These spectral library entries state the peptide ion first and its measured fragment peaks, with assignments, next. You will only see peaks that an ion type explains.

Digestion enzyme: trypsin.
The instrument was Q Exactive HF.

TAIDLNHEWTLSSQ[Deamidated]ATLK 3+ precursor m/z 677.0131
145.10	100	a_2
147.11	14	y_1
159.09	14	W immonium
173.09	63	b_2
187.14	10	internal TL-CO
197.13	12	internal TL-H2O
201.12	15	internal LS
215.14	12	internal TL
229.12	13	internal ID
252.11	10	internal NH
260.20	14	y_2
361.24	18	y_3
480.22	11	internal DLNH
628.34	8	b_6
648.36	21	y_6
735.39	64	y_7
758.37	19	y_13++
814.92	13	y_14++
848.47	37	y_8
863.43	7	y_15-H2O++
863.92	14	y_15-NH3++
872.43	50	y_15++
894.43	13	b_8
920.47	12	y_16-NH3++
928.97	58	y_16++
949.52	38	y_9
964.49	15	y_17++
1080.51	9	b_9
1135.60	45	y_10
1163.55	12	b_10-H2O
1264.64	26	y_11
1401.70	8	y_12
Estimated confidence: 0.95